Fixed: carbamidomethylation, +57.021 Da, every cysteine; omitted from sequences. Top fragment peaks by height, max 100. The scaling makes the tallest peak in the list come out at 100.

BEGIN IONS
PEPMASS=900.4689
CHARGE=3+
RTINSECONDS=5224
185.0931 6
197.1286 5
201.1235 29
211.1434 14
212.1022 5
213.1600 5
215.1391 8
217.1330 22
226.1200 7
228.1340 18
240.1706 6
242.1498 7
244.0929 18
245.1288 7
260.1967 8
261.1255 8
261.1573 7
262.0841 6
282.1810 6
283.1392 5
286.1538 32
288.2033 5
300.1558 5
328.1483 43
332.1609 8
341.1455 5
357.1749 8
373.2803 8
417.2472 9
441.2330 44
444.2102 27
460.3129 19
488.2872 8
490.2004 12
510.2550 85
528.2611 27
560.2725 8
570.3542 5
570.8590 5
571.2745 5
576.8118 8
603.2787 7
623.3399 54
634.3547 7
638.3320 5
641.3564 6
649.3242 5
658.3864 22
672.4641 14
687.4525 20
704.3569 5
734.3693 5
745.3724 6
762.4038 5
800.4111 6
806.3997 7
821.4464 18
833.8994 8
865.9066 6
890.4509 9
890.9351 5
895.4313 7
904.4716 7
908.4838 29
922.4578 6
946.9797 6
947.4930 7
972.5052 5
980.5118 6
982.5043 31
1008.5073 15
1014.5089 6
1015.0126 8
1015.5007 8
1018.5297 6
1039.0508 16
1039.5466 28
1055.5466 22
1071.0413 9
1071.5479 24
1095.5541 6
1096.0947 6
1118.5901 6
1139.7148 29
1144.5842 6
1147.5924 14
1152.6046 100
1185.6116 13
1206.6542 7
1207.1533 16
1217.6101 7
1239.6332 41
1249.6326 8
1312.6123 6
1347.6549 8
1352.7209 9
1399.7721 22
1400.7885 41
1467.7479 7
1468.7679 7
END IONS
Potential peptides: {"VGASESTLLNM(ox)LDISPFSYGLAIER": "high"}
PTMs: oxidation on M11 | Calculated mass: 2698.3524 Da | Bonds covered: 14 of 24 | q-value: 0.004 | Protein's organism: Dreissena polymorpha
Peak labels:
  228.1340 b3
  242.1498 internal GLA
  286.1538 y2-H2O
  332.1609 internal SPF
  417.2472 y3
  444.2102 b5
  488.2872 y4
  490.2004 internal NM(ox)LD
  576.8118 y10++
  641.3564 y6-NH3
  658.3864 y6
  734.3693 y13++
  745.3724 b8
  821.4464 y7
  908.4838 y8
  972.5052 b10
  1055.5466 y9
  1152.6046 y10
  1239.6332 y11
  1347.6549 b13
  1352.7209 y12
  1467.7479 y13

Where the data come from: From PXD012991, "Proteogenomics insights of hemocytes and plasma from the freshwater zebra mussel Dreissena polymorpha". The sample comes from Dreissena polymorpha. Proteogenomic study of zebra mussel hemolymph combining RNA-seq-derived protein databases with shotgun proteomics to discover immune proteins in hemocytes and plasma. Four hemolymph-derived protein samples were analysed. The protease here was trypsin. Analysis was carried out on Q Exactive.